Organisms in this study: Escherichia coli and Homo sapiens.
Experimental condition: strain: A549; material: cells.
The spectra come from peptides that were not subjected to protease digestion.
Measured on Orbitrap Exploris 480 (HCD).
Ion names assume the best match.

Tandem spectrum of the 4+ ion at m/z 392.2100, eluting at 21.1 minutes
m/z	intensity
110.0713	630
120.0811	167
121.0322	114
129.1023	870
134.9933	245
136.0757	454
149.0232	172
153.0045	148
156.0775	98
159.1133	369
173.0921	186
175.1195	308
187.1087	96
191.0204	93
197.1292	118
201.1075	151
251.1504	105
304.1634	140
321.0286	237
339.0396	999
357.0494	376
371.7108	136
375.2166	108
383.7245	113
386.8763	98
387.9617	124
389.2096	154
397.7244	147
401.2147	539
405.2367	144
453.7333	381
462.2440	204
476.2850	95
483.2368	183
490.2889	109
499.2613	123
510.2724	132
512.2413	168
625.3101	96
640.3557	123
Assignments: 175.1195 [y1] | 304.1634 [y2] | 401.2147 [y3] | 201.1075 [y3 2+] | 397.7244 [b6 2+] | 462.2440 [b7 2+] | 389.2096 [b9 3+] | 512.2413 [y4-H2O] | 640.3557 [b5-NH3] | 453.7333 [b7-NH3 2+] | 510.2724 [b8-NH3 2+] | 110.0713 [immonium H] | 120.0811 [immonium F]
Sequence: KRPFQHELEPER [90%]
PTMs: none
Precursor error: -0.1 ppm
Bond coverage: 5 of 11
Organism: Homo sapiens
Order taken from the database: K1-H6, L8-E9